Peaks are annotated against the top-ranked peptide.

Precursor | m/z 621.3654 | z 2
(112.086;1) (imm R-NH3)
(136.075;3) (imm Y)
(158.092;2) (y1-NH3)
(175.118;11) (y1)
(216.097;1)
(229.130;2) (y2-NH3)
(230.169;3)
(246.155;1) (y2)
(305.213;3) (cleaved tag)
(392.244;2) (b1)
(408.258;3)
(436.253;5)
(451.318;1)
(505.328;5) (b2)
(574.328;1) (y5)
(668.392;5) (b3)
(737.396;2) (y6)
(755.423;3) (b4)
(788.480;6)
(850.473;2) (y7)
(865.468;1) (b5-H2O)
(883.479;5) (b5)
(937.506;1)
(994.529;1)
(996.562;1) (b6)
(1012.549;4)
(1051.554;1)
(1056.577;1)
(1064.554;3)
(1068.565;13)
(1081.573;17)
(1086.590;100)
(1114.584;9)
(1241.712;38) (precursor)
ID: [TMTpro]-SIYSQLAR (prob. 90%)
PTMs: a TMTpro tag on the N-terminus | Precursor error: +5.0 ppm | Share of listed intensity explained: 34% | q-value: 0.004 | Precursor neutral mass: 1240.716 Da

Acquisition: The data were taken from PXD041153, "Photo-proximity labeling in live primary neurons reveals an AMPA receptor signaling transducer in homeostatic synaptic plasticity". Sample conditions: organism: Rattus norvegicus; material: primary neurons. The protein sample was treated with trypsin for digestion. The experiment used Orbitrap Exploris 480 as its mass spectrometer. Processing: isotope clusters collapsed and converted to charge 1; other peaks left as measured.